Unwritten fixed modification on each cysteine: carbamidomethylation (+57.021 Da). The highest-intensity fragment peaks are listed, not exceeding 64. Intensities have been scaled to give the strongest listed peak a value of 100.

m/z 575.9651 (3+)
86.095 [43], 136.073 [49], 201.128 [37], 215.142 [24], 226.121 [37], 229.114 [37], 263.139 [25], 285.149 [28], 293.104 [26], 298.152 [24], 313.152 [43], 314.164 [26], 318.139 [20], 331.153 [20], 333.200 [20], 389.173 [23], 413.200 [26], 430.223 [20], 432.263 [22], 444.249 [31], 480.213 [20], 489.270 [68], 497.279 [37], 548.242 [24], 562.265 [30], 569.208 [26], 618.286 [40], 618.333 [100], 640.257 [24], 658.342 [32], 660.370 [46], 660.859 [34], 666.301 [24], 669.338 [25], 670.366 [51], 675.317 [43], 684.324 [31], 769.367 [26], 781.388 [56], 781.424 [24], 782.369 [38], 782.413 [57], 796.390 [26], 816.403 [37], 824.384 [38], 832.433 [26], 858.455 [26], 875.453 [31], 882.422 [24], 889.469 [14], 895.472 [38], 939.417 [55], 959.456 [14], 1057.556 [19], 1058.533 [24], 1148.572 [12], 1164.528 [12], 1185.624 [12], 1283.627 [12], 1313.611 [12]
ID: TTQIPQYLYEGGISR (0.90)
Chemical formula: C77H120N20O25 | Theoretical neutral mass: 1724.8733 Da | Explained intensity: 22% | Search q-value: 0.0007 | Taxon: Homo sapiens | Measured neutral mass: 1724.873 Da | Residues whose order the peaks leave open: T1-I4, G12-R15
Fragment ions:
86.095 [43] Imm-L/I, 136.073 [49] n/a, 201.128 [37] n/a, 215.142 [24] n/a, 226.121 [37] n/a, 229.114 [37] n/a, 263.139 [25] n/a, 285.149 [28] n/a, 293.104 [26] n/a, 298.152 [24] n/a, 313.152 [43] b3-H2O, 314.164 [26] n/a, 318.139 [20] n/a, 331.153 [20] n/a, 333.200 [20] n/a, 389.173 [23] n/a, 413.200 [26] n/a, 430.223 [20] n/a, 432.263 [22] y4, 444.249 [31] b4, 480.213 [20] n/a, 489.270 [68] y5, 497.279 [37] n/a, 548.242 [24] n/a, 562.265 [30] n/a, 569.208 [26] n/a, 618.286 [40] n/a, 618.333 [100] y6, 640.257 [24] n/a, 658.342 [32] n/a, 660.370 [46] n/a, 660.859 [34] n/a, 666.301 [24] n/a, 669.338 [25] n/a, 670.366 [51] n/a, 675.317 [43] n/a, 684.324 [31] n/a, 769.367 [26] n/a, 781.388 [56] y7, 781.424 [24] n/a, 782.369 [38] n/a, 782.413 [57] n/a, 796.390 [26] n/a, 816.403 [37] n/a, 824.384 [38] n/a, 832.433 [26] b7, 858.455 [26] n/a, 875.453 [31] n/a, 882.422 [24] n/a, 889.469 [14] n/a, 895.472 [38] n/a, 939.417 [55] n/a, 959.456 [14] n/a, 1057.556 [19] y9, 1058.533 [24] n/a, 1148.572 [12] n/a, 1164.528 [12] n/a, 1185.624 [12] y10, 1283.627 [12] n/a, 1313.611 [12] n/a

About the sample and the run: Species: Homo sapiens. Enzyme used for proteolysis: trypsin. Acquisition instrument: TripleTOF 5600.